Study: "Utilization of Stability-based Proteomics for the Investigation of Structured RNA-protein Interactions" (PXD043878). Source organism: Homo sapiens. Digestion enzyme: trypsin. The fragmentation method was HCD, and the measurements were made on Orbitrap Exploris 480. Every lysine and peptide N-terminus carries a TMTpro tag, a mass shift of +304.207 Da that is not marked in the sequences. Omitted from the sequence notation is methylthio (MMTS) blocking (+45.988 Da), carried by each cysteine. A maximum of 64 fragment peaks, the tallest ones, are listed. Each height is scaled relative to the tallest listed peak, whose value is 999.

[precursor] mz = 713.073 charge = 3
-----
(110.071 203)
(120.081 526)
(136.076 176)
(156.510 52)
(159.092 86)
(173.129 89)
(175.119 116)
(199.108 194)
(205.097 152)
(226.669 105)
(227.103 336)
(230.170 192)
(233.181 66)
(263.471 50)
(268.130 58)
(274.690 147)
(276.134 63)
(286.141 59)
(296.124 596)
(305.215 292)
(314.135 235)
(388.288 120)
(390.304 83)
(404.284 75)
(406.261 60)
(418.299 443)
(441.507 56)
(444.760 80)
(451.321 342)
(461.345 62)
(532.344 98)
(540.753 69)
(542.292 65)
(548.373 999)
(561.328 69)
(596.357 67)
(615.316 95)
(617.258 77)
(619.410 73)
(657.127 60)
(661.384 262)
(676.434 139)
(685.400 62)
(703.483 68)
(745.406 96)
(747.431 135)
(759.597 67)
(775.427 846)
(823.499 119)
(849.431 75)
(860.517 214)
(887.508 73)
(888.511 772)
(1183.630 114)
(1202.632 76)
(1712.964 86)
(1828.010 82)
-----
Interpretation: LNENLPESIFGAPK
Confidence: high
Runners-up: nothing close
Explained intensity: 71%
Bonds covered: 10 of 13
Source protein: Splicing factor 3B subunit 3 (SF3B3, Q15393)
Residues: 843-856
Species: Homo sapiens
Precursor neutral mass: 2136.197 Da
Termini: one end was not made by the enzyme
Stretches of unproven order: P6-I9
Marked peaks: imm(F) = 120.08, int. PE-CO = 199.11, int. FG = 205.10, int. PE = 227.10, y(2)++ = 274.69, int. FGA = 276.13, int. PES-H2O = 296.12, cleaved tag = 305.22, int. PES = 314.14, a(1) = 390.30, b(1) = 418.30, y(1) = 451.32, b(2) = 532.34, y(2) = 548.37, y(3) = 619.41, b(3) = 661.38, y(4) = 676.43, a(4) = 747.43, b(4) = 775.43, y(5) = 823.50, a(5) = 860.52, b(5) = 888.51, b(8)-H2O = 1183.63